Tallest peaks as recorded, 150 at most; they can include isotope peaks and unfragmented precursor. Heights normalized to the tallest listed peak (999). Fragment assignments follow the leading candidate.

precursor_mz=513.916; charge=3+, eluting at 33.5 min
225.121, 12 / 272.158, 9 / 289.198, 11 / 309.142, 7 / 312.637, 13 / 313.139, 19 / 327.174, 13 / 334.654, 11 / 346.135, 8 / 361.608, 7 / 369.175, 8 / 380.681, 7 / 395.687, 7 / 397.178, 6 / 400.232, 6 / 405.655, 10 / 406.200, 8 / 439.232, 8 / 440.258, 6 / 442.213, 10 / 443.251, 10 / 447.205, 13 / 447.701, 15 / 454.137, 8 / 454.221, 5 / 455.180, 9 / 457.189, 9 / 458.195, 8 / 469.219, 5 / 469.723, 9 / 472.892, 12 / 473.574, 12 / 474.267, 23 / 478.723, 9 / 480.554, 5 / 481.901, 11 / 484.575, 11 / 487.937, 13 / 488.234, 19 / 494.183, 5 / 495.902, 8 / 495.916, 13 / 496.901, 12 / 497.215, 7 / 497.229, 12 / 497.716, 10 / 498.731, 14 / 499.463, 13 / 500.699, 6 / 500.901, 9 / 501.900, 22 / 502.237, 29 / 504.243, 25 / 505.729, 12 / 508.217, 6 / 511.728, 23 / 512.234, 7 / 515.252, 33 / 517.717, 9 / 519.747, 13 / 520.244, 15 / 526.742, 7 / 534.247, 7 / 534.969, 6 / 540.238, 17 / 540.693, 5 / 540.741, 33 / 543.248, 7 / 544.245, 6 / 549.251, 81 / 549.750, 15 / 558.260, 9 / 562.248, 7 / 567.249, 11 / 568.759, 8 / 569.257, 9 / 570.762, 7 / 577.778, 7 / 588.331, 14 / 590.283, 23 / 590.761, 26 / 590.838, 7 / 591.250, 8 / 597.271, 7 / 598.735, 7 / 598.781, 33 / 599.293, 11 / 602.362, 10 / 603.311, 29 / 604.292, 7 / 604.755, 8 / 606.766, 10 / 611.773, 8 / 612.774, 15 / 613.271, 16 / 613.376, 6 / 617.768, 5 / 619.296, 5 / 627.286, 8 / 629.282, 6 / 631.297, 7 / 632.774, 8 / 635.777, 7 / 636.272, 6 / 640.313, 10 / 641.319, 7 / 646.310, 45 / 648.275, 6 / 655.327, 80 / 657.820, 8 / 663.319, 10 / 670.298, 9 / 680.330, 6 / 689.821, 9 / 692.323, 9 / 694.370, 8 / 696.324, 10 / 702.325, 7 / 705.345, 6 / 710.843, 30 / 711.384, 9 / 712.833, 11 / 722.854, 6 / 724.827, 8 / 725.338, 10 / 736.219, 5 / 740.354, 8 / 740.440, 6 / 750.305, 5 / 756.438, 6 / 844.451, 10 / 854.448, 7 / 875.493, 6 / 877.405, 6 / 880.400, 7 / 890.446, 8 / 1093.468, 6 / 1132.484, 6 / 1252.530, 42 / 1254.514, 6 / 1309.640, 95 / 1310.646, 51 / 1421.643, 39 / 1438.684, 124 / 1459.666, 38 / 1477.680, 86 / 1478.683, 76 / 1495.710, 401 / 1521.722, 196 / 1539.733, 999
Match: no reliable match
Measured neutral mass: 1538.726 Da

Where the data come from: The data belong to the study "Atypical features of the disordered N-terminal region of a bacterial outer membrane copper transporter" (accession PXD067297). Taxonomy: Caulobacter vibrioides NA1000. Experimental condition: strain: NA1000; medium: PYE. For digestion, trypsin was used. Acquisition instrument: timsTOF Pro.